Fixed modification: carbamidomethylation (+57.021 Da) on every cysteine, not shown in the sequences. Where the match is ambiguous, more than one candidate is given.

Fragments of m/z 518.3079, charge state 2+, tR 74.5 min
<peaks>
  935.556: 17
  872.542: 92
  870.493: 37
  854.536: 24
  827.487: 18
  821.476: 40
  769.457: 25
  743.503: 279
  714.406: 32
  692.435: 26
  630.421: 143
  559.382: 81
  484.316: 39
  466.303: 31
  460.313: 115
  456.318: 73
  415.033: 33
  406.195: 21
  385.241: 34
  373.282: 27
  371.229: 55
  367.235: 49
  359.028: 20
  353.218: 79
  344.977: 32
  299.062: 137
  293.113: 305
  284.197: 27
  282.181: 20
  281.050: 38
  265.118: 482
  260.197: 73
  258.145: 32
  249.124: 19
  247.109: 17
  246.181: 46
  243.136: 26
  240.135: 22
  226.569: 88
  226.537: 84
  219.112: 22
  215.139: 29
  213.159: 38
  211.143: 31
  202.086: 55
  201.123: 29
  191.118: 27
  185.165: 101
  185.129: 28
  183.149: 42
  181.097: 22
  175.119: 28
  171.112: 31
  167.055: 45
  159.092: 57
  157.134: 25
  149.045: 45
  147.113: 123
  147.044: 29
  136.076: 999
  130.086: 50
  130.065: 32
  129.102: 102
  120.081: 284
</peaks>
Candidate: YQ(+0.98)LAVSLLK
Match confidence: very strong, 99%
Also possible: -
PTMs: deamidation on Q2; Mass error: +0.0 ppm; Bond coverage: 8 of 8; Species: Fervidobacterium pennivorans; Observed mass: 1034.601 Da; Residues whose order the peaks leave open: none
Assignments: y1 at 147.113, y2 at 260.197, y3 at 373.282, y4 at 460.313, y5 at 559.382, y6 at 630.421, y7 at 743.503, y8 at 872.542, b2 at 293.113, b3 at 406.195, y1-H2O at 129.102, y1-NH3 at 130.086, y8-H2O at 854.536, a2 at 265.118, LA-CO internal at 157.134, AV internal at 171.112, LA internal at 185.129, SL internal at 201.123, Q(+0.98)L-CO internal at 215.139, AVS-H2O internal at 240.135, Q(+0.98)L internal at 243.136, AVS internal at 258.145, LAV internal at 284.197, LAVS internal at 371.229, imm. Y at 136.076

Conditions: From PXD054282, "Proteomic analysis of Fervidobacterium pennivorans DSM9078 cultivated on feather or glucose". Sample from Fervidobacterium pennivorans DSM 9078. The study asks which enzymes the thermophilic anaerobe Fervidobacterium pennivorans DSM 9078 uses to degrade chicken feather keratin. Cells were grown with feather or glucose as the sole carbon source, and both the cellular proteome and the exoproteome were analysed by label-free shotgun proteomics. The proteins had been digested by trypsin. Mass spectrometer used: Orbitrap Exploris 480.